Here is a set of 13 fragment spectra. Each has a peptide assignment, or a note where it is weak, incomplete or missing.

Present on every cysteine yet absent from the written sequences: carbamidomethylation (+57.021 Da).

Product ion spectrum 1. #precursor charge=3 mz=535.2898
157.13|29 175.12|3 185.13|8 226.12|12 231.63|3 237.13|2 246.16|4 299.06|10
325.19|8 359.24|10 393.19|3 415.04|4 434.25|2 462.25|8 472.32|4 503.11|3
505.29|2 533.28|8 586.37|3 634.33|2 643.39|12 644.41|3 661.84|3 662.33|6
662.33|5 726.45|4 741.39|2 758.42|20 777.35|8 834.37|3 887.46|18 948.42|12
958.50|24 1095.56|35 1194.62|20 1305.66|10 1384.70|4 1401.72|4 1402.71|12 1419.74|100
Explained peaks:
157.13,a2
175.12,y1
185.13,b2
226.12,int(PQ)
237.13,int(VH)
246.16,y2
325.19,int(PQV)
359.24,y3
462.25,int(PQVH)
472.32,y4
533.28,int(PQVHA)
586.37,y5
643.39,y6
661.84,y12++
662.33,int(PQVHAE)
741.39,y7-NH3
758.42,y7
887.46,y8
958.50,y9
1095.56,y10
1194.62,y11
1305.66,y12-NH3
1401.72,y13-H2O
1402.71,y13-NH3
1419.74,y13
Sequences that fit:
1. ALPQVHAEN[Deamidated]GNIIAR (prob. 99%)
Bonds covered: 13 of 14
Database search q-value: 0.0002
Protein match: dihydropyrimidinase (LOC113497922, A0A7E5VYW0)
Location: 199-213
Precursor neutral mass: 1602.848 Da

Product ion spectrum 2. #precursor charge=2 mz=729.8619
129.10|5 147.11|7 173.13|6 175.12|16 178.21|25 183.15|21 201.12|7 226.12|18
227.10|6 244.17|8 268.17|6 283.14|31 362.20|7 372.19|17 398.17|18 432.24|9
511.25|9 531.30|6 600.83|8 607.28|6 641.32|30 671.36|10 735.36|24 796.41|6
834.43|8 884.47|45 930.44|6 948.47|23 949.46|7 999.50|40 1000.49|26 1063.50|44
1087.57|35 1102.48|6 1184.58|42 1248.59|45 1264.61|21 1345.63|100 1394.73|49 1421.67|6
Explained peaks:
175.12,y1
183.15,a2
268.17,b3
283.14,int(PGQ)
398.17,int(PGQN[Deamidated])
432.24,y3
511.25,b5
531.30,y4
607.28,b6-H2O
671.36,y6-CH4SO
735.36,y6
834.43,y7
884.47,y8-CH4SO
948.47,y8
999.50,y9-CH4SO
1063.50,y9
1184.58,y11-CH4SO
1248.59,y11
1345.63,y12
Sequences that fit:
1. LPGQN[Deamidated]NVGM[Oxidation]VAWR (prob. 95%)
Bonds covered: 10 of 12
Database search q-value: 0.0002
Precursor neutral mass: 1457.709 Da

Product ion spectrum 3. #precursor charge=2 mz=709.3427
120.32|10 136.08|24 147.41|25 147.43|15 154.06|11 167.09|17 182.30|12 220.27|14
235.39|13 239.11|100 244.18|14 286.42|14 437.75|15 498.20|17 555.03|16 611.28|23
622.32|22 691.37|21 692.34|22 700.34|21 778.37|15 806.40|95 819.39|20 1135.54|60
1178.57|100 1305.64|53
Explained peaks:
136.08,imm. Y
239.11,b2
498.20,b5
611.28,b6
622.32,y5
806.40,y7
1178.57,y11
Sequences that fit:
1. THSGDIPSPSQYK picked at isotope +1 (prob. 85%)
Bonds covered: 4 of 12
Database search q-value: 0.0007
Precursor neutral mass: 1416.671 Da (M+1 peak)

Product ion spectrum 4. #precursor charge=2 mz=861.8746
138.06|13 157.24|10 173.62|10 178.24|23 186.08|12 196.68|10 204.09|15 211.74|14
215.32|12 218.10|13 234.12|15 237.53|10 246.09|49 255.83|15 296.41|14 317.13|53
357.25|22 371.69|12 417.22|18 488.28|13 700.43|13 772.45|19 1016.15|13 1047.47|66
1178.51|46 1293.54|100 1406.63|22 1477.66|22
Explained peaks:
218.10,a2
246.09,b2
317.13,b3
417.22,y3
1047.47,y9
1178.51,y10
1293.54,y11
1406.63,y12
1477.66,y13
Sequences that fit:
1. NMALDMGSELEN[Deamidated]QNR (prob. 85%)
Bonds covered: 6 of 14
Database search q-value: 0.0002
Precursor neutral mass: 1721.735 Da

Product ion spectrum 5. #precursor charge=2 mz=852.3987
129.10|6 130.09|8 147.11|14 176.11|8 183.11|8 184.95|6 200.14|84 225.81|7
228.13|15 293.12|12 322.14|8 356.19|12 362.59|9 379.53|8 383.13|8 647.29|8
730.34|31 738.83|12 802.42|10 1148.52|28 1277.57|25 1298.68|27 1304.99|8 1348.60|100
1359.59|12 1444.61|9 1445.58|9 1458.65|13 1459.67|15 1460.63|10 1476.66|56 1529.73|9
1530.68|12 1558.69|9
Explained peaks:
129.10,y1-H2O
130.09,y1-NH3
147.11,y1
200.14,a2
228.13,b2
356.19,b3
738.83,y13++
1148.52,y10
1277.57,y11
1348.60,y12
1444.61,b13
1458.65,y13-H2O
1476.66,y13
Sequences that fit:
1. NIQAEEMVEFSSGLK with a sodium ion in place of a proton (+21.982 Da) (unlocalised) (prob. 40%)
Precursor neutral mass: 1702.783 Da

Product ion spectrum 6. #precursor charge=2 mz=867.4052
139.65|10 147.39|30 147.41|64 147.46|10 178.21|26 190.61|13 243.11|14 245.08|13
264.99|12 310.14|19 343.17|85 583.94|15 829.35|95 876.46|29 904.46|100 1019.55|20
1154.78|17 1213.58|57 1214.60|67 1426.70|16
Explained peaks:
243.11,int(NQ)
310.14,int(PPD)
343.17,b3
829.35,y7
876.46,a8
904.46,b8
1213.58,b11
1426.70,b13
Sequences that fit:
1. RADPYLSTPPDVNQC picked at isotope +1 (prob. 75%)
Precursor neutral mass: 1732.796 Da (M+1 peak)

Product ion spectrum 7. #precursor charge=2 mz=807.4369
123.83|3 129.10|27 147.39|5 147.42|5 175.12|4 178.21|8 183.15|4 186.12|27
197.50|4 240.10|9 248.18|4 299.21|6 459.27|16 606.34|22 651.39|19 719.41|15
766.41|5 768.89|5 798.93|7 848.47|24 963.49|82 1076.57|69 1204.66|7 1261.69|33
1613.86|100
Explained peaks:
175.12,y1
186.12,int(GK)
240.10,b2
299.21,int(IGK)
459.27,y4
606.34,y5
651.39,b6
719.41,y6
766.41,b7
798.93,precursor-NH3++
848.47,y7
963.49,y8
1076.57,y9
1204.66,y10
1261.69,y11
1613.86,precursor
Sequences that fit:
1. [Glu->pyro-Glu]-EQIGKIDEIFGNLR (prob. 70%)
Precursor neutral mass: 1612.859 Da

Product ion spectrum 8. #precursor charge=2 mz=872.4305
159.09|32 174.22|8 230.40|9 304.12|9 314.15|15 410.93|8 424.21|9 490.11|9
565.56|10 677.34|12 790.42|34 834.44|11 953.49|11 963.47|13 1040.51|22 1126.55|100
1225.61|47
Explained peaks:
159.09,imm. W
314.15,b3-H2O
834.44,y7
963.47,y8
1126.55,y9
1225.61,y10
Sequences that fit:
1. VTMWVYEEMIEGKK picked at isotope +1 (prob. 90%)
Bonds covered: 4 of 13
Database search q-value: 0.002
Precursor neutral mass: 1742.846 Da (M+1 peak)

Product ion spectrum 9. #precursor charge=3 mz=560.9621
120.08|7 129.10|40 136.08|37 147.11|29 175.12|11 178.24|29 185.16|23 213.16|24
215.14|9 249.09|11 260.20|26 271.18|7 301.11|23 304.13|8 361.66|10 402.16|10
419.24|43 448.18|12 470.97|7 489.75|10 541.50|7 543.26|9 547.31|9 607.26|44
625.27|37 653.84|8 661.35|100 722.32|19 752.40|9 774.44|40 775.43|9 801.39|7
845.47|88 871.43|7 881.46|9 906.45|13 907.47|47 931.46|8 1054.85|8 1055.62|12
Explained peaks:
129.10,a2
136.08,imm. Y
147.11,y1
249.09,int(M[Oxidation]T)
260.20,y2
304.13,b3
402.16,int(NATD)
547.31,y5
607.26,b6-H2O
625.27,b6
661.35,y6
722.32,b7
774.44,y7
845.47,y8
906.45,b9
1055.62,y10
Sequences that fit:
1. GVM[Oxidation]TGYPLAINATDIK picked at isotope +1 (prob. 99%)
Bonds covered: 9 of 15
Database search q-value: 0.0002
Protein match: Multifunctional methyltransferase subunit TRM112-like protein (LOC113496439, A0A7E5VTI5)
Location: 16-31
Precursor neutral mass: 1679.864 Da (M+1 peak)

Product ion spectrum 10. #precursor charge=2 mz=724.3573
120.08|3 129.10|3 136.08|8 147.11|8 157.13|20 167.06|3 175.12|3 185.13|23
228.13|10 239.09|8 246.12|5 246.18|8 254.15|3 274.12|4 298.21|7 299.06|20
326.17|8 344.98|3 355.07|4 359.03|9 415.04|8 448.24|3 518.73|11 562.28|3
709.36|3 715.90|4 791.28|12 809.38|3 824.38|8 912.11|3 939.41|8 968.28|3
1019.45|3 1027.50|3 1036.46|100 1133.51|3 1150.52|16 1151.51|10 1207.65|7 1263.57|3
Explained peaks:
120.08,imm. F
129.10,y1-H2O
147.11,y1
157.13,a2
185.13,b2
228.13,int(IN)
246.18,y2
298.21,b3
448.24,y4
518.73,y9++
562.28,y5
709.36,y6
824.38,y7
939.41,y8
1036.46,y9
1263.57,y11
Sequences that fit:
1. ALINPDDFNSDVK (prob. 99%)
Bonds covered: 10 of 12
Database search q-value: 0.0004
Precursor neutral mass: 1446.700 Da

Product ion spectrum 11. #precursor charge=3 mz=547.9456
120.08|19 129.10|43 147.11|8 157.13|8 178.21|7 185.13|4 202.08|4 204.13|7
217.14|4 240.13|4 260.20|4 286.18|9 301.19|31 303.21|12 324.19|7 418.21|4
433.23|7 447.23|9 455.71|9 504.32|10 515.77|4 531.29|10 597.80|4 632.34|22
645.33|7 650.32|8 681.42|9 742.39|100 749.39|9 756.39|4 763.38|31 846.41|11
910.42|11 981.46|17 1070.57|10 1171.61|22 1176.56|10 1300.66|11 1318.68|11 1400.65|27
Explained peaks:
120.08,imm. F
129.10,y1-H2O
147.11,y1
204.13,y2
301.19,y3
447.23,b8++
597.80,b11++
650.32,y6
749.39,y7
756.39,b7
1176.56,b11-H2O
1400.65,y13
Sequences that fit:
1. KLDVNN[Deamidated]AHVDSFPGK (prob. 55%)
2. KLDVN[Deamidated]NAHVDSFPGK (prob. 40%)
Protein match: Protein 4.1 homolog isoform X1 (LOC113494423, A0A7E5VJS5)
Location: 1124-1138
Precursor neutral mass: 1640.815 Da

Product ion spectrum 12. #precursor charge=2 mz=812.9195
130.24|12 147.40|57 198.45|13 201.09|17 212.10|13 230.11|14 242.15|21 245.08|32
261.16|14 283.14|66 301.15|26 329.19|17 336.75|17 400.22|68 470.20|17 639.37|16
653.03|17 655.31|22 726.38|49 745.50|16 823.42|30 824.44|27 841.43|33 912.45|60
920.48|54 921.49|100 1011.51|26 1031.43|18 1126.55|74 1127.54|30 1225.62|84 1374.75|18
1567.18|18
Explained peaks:
212.10,b3-H2O
230.11,b3
283.14,b4-H2O
301.15,b4
400.22,b5
726.38,y6
841.43,y7
912.45,y8
1011.51,y9
1126.55,y10
1225.62,y11
Sequences that fit:
1. AASAVVDVAN[Deamidated]SHQNIK (prob. 95%)
Bonds covered: 8 of 15
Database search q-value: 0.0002
Protein match: Coronin (LOC113491793, A0A7E5V8Z5)
Location: 202-217
Precursor neutral mass: 1623.824 Da

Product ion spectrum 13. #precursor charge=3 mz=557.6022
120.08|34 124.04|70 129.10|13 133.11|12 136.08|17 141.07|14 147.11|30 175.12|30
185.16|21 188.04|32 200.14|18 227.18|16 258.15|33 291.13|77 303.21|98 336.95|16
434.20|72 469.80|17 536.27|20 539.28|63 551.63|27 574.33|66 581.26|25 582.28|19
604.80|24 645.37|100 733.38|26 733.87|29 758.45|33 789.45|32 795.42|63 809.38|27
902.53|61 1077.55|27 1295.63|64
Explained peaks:
141.07,b2-CH4SO
175.12,y1
258.15,int(GLS)
303.21,y2
539.28,y10++
574.33,y5
604.80,y11++
645.37,y6
733.38,y14++
758.45,y7
1077.55,y10
1295.63,y12
Sequences that fit:
1. GM[Oxidation]GLSMGMMLAGVDKR picked at isotope +1 (prob. 99%)
Bonds covered: 9 of 15
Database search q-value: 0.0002
Precursor neutral mass: 1669.785 Da (M+1 peak)

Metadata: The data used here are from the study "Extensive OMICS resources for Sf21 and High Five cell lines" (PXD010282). Species in the dataset: Spodoptera frugiperda and Trichoplusia ni. Digestion was done with trypsin. Peaks come from MaxQuant's processed lists, in which most multiply charged fragments are given as 1+.